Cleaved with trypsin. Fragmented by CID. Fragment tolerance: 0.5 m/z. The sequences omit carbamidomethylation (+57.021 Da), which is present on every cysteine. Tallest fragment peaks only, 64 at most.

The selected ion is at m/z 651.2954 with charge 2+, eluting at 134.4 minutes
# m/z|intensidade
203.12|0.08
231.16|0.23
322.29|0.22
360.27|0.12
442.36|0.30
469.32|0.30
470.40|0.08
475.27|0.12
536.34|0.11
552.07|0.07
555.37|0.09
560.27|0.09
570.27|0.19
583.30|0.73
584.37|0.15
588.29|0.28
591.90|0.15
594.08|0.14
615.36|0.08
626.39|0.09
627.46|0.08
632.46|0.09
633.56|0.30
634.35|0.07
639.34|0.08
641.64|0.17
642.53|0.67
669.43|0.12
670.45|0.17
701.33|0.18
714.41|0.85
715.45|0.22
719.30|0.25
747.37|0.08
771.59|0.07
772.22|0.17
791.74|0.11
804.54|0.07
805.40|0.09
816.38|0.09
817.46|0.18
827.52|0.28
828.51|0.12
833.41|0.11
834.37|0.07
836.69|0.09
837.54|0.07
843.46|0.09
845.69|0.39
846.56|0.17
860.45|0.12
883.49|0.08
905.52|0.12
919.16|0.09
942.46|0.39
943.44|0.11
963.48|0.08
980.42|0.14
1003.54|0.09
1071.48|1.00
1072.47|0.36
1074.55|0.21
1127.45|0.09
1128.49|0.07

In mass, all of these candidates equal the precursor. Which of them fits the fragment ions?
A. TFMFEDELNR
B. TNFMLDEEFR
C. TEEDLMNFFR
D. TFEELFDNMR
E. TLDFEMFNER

The answer is C.

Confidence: 99%
Fragment assignments:
mz,ion
322.29,y(2) +FR
469.32,y(3) +F
583.30,y(4) +N
714.41,y(5) +M
827.52,y(6) +L
942.46,y(7) +D
1071.48,y(8) +E
536.34,y(8)²⁺
231.16,b(2) +TE
360.27,b(3) +E
475.27,b(4) +D
588.29,b(5) +L
719.30,b(6) +M
833.41,b(7) +N
980.42,b(8) +F
1127.45,b(9) +F
570.27,b(5)-H2O
701.33,b(6)-H2O
816.38,b(7)-NH3
963.48,b(8)-NH3
203.12,a(2)
560.27,a(5)
805.40,a(7)
642.53,precursor-H2O²⁺
470.40,y(3) iso1
584.37,y(4) iso1
715.45,y(5) iso1
828.51,y(6) iso1
834.37,b(7) iso1
943.44,y(7) iso1
1072.47,y(8) iso1
1128.49,b(9) iso1